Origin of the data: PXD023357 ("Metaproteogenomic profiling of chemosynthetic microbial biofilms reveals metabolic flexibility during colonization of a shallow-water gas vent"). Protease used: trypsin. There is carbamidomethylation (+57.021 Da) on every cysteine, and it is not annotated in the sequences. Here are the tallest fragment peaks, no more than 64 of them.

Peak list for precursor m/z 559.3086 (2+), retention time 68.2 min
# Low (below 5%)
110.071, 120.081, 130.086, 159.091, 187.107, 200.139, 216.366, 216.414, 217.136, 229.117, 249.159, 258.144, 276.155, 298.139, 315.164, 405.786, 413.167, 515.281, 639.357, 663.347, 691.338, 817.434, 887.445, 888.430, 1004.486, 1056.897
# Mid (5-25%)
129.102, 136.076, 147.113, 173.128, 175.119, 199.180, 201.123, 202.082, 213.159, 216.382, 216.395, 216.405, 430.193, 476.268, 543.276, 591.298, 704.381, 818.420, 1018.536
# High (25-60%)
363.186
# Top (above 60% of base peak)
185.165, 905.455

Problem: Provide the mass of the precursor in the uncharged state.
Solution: It is 1116.603 Da, since (m/z − 1.00728) × 2 gives that value.

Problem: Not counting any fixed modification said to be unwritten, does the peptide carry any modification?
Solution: No, there is none to report.

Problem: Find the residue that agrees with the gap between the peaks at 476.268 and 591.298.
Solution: Subtraction gives 115.030, which matches the residue mass of aspartate (D) (115.027).

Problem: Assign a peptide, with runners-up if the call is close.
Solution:
1. VISNLDISEK (0.99)

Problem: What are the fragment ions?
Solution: y1-18 at 129.10, y1-17 at 130.09, y1 at 147.11, internal IS-28 at 173.13, a2 at 185.17, internal IS at 201.12, internal SN at 202.08, b2 at 213.16, internal LD at 229.12, y2-18 at 258.14, y2 at 276.16, internal ISN at 315.16, y3 at 363.19, internal SNLD at 430.19, y4 at 476.27, y5 at 591.30, y6 at 704.38, y7 at 818.42, y8-18 at 887.45, y8-17 at 888.43, y8 at 905.46, y9 at 1018.54

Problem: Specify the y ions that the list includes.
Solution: y1, y2, y3, y4, y5, y6, y7, y8 and y9.